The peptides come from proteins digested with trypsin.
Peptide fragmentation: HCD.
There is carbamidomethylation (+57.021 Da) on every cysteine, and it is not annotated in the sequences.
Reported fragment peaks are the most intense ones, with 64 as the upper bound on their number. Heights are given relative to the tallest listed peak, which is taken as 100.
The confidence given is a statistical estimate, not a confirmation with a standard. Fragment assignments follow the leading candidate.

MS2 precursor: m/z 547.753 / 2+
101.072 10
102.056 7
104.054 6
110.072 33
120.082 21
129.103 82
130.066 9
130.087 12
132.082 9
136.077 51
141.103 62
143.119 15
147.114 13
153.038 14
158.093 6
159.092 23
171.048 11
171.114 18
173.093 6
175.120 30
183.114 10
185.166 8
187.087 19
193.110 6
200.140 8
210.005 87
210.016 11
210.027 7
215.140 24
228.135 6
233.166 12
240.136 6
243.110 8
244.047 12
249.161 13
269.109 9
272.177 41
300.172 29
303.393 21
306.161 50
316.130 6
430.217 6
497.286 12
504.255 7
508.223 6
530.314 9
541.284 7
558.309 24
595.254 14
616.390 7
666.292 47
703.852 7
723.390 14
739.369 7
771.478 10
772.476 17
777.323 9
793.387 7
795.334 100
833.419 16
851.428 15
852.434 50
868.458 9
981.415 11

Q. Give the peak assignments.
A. y1 (175.120), y2 (306.161), y4 (508.223), y5 (595.254), y6 (666.292), y7 (795.334), y8 (981.415), b2 (300.172), y1-NH3 (158.093), y7-H2O (777.323), a2 (272.177), E immonium (102.056), M immonium (104.054), W immonium (159.092)

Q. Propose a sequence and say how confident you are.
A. LWEASSDMR
Assignment confidence: high

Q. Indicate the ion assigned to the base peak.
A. The annotation at m/z 795.334 is y7, which stands for the last 7 residues (EASSDMR), charge 1+.